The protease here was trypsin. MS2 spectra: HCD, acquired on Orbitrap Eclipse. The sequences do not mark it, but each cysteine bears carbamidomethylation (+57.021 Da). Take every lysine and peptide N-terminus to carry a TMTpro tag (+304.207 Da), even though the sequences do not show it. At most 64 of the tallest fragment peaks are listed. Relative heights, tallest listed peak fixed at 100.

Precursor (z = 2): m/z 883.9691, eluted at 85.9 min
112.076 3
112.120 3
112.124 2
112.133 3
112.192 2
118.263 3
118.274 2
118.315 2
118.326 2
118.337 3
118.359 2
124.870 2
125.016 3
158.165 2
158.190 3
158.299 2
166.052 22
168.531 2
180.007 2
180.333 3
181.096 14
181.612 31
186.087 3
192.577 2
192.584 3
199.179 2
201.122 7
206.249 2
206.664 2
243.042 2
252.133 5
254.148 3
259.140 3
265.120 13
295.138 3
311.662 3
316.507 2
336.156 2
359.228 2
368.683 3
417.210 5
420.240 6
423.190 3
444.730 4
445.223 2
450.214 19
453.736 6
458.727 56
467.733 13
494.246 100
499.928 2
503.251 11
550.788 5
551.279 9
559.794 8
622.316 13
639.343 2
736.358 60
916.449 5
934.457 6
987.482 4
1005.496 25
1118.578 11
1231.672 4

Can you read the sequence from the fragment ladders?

The neutral mass of the precursor (m/z 883.9691, 2+) is 1765.924 Da.

y ladder as read from the C-terminus, with water plus a proton (19.018) as the base:
y1 166.052: +147.034 = M(+15.99)
y2 265.120: +99.068 = V
y3 336.156: +71.036 = A
y4 423.190: +87.034 = S
From the last y ion up to MH+: 1343.74 = a gap (residues unknown)

The b ions, taken from the N-terminus, build up from a proton (1.007):
b1 420.240: +419.233 = D with the terminal +304.21
b2 551.279: +131.039 = M
b3 622.316: +71.037 = A
b4 736.358: +114.042 = N
b6 934.457: +198.099 = a gap that fits P + T (order open)
b7 1005.496: +71.039 = A
b8 1118.578: +113.082 = L/I
b9 1231.672: +113.094 = L/I

Across the two ladders, b 1231.672 to the complement of y 423.190: 113.08 = L/I

Together the steps give DMAN{198.099}ALLLSAVM[+15.9949], with each open stretch written as its mass. L stands for leucine or isoleucine, which have the same mass.

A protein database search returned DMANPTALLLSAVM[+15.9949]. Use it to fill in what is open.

- PT: calculated 198.100, observed 198.099
Peptide mass: 1765.928 Da (calculated).

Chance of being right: 0.99
Fragment matches:
m/z 736.358: b4
m/z 1005.496: b7
m/z 166.052: y1
m/z 265.120: y2
m/z 622.316: b3
m/z 1118.578: b8
m/z 551.279: b2
m/z 201.122: y2-CH4SO
m/z 934.457: b6
m/z 420.240: b1
m/z 916.449: b6-H2O
m/z 1231.672: b9
m/z 987.482: b7-H2O
m/z 423.190: y4
m/z 336.156: y3